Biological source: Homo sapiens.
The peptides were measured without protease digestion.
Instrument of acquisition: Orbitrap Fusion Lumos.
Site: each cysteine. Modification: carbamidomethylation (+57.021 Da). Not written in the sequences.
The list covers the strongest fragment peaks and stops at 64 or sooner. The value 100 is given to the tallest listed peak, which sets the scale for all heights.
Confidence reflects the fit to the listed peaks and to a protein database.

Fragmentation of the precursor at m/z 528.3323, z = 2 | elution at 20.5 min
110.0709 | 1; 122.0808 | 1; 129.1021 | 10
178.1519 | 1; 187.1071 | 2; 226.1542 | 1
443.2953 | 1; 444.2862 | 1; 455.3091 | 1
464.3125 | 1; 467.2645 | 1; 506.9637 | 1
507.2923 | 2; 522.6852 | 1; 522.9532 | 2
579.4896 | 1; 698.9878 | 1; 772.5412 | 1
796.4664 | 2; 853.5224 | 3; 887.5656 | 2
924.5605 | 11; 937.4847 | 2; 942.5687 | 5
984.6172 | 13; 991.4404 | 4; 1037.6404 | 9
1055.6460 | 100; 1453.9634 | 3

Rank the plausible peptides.
APDKKKQKL [near certain]

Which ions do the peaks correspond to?
ion	m/z
y(6)	772.54
y(7)	887.57
y(7)^2	444.29
y(8)	984.62
b(7)	796.47
b(8)	924.56